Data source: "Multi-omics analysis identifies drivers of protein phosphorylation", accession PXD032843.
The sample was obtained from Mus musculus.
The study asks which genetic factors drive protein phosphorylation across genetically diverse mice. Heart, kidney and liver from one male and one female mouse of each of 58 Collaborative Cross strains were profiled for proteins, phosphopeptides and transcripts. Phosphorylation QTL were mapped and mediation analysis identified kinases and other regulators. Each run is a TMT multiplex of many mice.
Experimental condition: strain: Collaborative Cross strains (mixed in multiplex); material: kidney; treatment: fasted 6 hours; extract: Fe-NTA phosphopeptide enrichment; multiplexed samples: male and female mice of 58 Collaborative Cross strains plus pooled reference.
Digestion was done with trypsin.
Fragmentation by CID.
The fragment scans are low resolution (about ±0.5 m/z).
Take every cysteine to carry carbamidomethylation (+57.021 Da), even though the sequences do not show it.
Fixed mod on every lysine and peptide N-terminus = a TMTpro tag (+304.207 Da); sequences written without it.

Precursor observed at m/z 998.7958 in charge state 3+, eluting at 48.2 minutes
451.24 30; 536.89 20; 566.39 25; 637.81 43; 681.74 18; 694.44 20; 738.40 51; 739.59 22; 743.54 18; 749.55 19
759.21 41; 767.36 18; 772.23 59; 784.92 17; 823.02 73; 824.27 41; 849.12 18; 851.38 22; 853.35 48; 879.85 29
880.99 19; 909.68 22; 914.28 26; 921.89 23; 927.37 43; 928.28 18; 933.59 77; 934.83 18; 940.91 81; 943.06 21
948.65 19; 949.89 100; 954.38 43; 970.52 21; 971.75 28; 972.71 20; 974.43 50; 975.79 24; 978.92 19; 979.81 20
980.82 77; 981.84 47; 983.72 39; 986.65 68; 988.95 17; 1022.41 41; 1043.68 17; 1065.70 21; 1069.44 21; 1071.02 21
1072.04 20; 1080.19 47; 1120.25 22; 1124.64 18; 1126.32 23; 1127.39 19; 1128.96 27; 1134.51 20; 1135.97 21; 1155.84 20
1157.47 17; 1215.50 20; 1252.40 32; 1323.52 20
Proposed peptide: SLTHLTDSDIEQGGS[Phospho]SEDGDKD
How sure: 80%
Competing matches: SLTHLTDSDIEQGGSS[Phospho]EDGDKD, 20%
Measured neutral mass: 2993.366 Da
Peak labels (best match):
536.89 b7++
566.39 y2+
637.81 b9++
694.44 b10++
738.40 y4+
739.59 y4+ isotope
743.54 b4+
759.21 b11++
823.02 b12++
851.38 b13++
853.35 y5+
879.85 b14++
970.52 y16-H3PO4++
1022.41 b17-H3PO4++
1069.44 y7+
1080.19 b18-H3PO4++
1128.96 b18++
1157.47 b19++
1215.50 b20++